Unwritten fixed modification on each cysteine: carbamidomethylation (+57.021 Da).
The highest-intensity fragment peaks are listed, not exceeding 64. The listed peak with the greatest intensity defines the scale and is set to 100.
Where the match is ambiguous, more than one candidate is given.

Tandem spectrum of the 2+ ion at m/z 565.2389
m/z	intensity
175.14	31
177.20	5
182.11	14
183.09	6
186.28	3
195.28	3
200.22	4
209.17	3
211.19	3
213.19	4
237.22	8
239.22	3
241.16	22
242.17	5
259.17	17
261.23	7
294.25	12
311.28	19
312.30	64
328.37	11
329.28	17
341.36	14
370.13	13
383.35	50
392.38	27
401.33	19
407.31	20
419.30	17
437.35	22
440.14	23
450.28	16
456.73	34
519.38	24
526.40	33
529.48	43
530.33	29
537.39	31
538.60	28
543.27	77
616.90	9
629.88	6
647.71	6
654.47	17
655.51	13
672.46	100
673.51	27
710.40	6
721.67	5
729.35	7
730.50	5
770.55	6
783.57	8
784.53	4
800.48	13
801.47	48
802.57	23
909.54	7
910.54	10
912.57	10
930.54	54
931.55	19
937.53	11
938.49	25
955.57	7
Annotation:
175.14	y1
312.30	y2
383.35	y3
543.27	y4
672.46	y5
801.47	y6
401.33	y6++
930.54	y7
200.22	b2
329.28	b3
955.57	b8
294.25	y2-H2O
311.28	b3-H2O
729.35	b6-H2O
800.48	b7-H2O
937.53	b8-H2O
938.49	b8-NH3
673.51	y5 M+1
802.57	y6 M+1
931.55	y7 M+1
Peptide candidates:
1. QAEEECAHR (prob. 0.99)
Calculated monoisotopic mass: 1128.4618 Da | Matched intensity: 51% | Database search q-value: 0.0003 | From protein: Deoxynucleotidyltransferase terminal-interacting protein 1 (DNTTIP1, Q9H147) | Location: 151-159 | Taxon: Homo sapiens | Neutral mass: 1128.463 Da

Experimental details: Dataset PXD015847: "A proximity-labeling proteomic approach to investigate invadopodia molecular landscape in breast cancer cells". The sample was sourced from Homo sapiens. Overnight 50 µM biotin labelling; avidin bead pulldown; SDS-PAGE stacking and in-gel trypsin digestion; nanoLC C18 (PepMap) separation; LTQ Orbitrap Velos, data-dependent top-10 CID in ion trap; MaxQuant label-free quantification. Conditions of this sample: strain: MDA-MB-231; material: cells; extract: avidin pulldown of biotinylated proteins. Digestion protease: trypsin. Instrument: LTQ Orbitrap Velos. Fragment tolerance: 0.5 m/z.